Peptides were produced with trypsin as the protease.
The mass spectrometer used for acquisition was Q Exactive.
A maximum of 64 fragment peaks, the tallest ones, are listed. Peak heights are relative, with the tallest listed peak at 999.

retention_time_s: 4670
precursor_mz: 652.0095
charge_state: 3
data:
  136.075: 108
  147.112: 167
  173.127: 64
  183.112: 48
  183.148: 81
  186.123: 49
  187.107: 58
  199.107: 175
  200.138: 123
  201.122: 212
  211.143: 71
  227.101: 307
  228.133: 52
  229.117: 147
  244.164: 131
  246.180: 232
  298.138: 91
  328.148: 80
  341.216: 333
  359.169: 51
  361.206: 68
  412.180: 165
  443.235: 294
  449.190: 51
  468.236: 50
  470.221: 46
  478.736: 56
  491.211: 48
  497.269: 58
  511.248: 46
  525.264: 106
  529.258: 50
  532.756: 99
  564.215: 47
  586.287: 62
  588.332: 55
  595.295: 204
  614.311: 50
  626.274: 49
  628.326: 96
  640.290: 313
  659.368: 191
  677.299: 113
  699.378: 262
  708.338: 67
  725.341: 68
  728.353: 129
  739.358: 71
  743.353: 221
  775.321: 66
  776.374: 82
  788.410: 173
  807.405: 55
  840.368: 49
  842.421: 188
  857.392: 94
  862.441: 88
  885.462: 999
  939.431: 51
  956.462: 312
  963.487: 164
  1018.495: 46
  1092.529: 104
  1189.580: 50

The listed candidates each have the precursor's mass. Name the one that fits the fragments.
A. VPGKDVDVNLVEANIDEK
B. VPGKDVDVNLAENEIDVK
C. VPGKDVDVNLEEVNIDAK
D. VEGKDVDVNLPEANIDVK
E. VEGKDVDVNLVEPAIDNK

Select D (VEGKDVDVNLPEANIDVK). Series b and y, matched ions: 2 for A, 4 for B, 4 for C, 15 for D and 10 for E.

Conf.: 99%
Peak annotations:
147.112,y1
183.148,int LP-CO
186.123,int GK
199.107,b4-NH3²⁺
200.138,int NL-CO
201.122,a2
211.143,int LP
227.101,int PE
228.133,int NL
229.117,b2
246.180,y2
298.138,int PEA
361.206,y3
412.180,int PEAN
443.235,y8²⁺
470.221,b9-NH3²⁺
478.736,b9²⁺
511.248,b5-H2O
525.264,int PEANI
529.258,b5
588.332,y5
628.326,b6
640.290,int PEANID
659.368,y6
725.341,b7-H2O
743.353,b7
788.410,y7
842.421,b8
885.462,y8
939.431,b9-NH3
956.462,b9